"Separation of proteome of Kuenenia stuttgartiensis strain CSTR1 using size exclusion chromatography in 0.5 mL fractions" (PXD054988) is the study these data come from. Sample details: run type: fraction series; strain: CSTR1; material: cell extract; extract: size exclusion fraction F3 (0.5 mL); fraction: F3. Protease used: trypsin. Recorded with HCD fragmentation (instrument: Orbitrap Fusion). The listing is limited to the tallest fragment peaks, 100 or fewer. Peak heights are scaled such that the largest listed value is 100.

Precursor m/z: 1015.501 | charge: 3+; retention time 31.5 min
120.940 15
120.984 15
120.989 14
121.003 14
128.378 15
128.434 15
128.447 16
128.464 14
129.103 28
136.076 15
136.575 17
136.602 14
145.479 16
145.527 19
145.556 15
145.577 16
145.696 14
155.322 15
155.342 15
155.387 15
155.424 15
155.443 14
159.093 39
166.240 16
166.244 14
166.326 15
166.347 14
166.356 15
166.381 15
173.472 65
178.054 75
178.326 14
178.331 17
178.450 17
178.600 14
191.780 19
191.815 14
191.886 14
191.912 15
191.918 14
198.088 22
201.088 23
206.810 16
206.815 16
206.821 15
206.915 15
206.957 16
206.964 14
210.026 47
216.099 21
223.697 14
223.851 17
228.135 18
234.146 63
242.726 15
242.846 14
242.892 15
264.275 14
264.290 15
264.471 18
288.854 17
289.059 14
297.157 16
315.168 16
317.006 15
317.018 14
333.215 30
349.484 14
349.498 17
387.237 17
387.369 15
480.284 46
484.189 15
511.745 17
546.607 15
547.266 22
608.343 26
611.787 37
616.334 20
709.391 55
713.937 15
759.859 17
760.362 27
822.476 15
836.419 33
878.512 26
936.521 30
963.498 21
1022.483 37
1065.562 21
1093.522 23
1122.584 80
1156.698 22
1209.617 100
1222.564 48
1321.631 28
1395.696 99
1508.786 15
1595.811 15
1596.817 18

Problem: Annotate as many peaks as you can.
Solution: y2 = 234.146 | y3 = 333.215 | y4 = 480.284 | y5 = 608.343 | y6 = 709.391 | y7 = 822.476 | y8 = 936.521 | y9 = 1065.562 | y10 = 1122.584 | y11 = 1209.617 | y12 = 1395.696 | y13 = 1508.786 | y14 = 1595.811 | b6 = 616.334 | b8 = 836.419 | b10 = 1022.483 | b10 2+ = 511.745 | b11 = 1093.522 | b11 2+ = 547.266 | b12 = 1222.564 | b12 2+ = 611.787 | b13 = 1321.631 | y1-H2O = 129.103 | b15-H2O 2+ = 759.859 | internal QS-H2O = 198.088 | internal EA = 201.088 | internal QS = 216.099 | internal VQ = 228.135 | internal KDA = 315.168 | Imm-Y = 136.076 | Imm-W = 159.093 | b15-H2O 2+ M+1 = 760.362 | y14 M+1 = 1596.817

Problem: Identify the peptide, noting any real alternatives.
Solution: TSLKDAGYGEAEVQSIWSGENLTQFVSK
Est. probability: 99%

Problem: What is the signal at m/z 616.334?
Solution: m/z 616.334 is due to b6, that is, the first 6 residues (TSLKDA), charge 1+.

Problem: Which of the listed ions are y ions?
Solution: y2, y3, y4, y5, y6, y7, y8, y9, y10, y11, y12, y13 and y14.

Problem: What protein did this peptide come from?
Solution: Multifunctional fusion protein (secF, A0A6G7GKN5, Kuenenia stuttgartiensis), residues 565 to 592; the same sequence is also encoded elsewhere (other genes: 1).

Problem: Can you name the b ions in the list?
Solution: b6, b8, b10, b11, b12 and b13.